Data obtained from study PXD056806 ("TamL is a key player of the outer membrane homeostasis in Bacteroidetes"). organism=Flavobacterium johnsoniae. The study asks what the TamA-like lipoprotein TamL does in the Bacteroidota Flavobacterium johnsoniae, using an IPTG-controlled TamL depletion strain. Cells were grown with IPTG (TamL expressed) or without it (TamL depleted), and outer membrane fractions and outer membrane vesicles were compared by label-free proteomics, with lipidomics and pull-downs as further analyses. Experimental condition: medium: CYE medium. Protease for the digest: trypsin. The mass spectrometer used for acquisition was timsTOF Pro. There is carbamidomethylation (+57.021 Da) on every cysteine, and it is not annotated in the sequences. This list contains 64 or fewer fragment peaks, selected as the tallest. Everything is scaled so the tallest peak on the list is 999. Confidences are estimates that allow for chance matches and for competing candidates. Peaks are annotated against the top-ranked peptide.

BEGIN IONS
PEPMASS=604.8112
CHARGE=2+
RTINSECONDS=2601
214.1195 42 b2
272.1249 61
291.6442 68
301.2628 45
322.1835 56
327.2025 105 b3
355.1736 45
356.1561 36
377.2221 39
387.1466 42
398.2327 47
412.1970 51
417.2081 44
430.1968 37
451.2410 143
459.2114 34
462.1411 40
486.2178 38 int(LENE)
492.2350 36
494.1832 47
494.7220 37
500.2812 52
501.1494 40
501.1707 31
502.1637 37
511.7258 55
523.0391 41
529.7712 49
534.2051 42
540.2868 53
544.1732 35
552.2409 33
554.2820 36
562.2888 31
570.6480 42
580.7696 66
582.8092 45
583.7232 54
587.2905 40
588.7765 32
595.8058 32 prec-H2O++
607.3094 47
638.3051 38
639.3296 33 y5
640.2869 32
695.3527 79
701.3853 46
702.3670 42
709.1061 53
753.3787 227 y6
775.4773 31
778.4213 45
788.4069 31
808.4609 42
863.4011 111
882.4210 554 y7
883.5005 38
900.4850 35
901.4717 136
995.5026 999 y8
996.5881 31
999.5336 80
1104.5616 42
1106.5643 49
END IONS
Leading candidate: NVLENEYSLK, 90%
PTMs: none | Calculated mass: 1207.6085 Da | Precursor mass error: -0.5 ppm | Explained intensity: 43% | Backbone bonds with an ion: 4 of 9 | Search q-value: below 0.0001 | Neutral mass: 1207.608 Da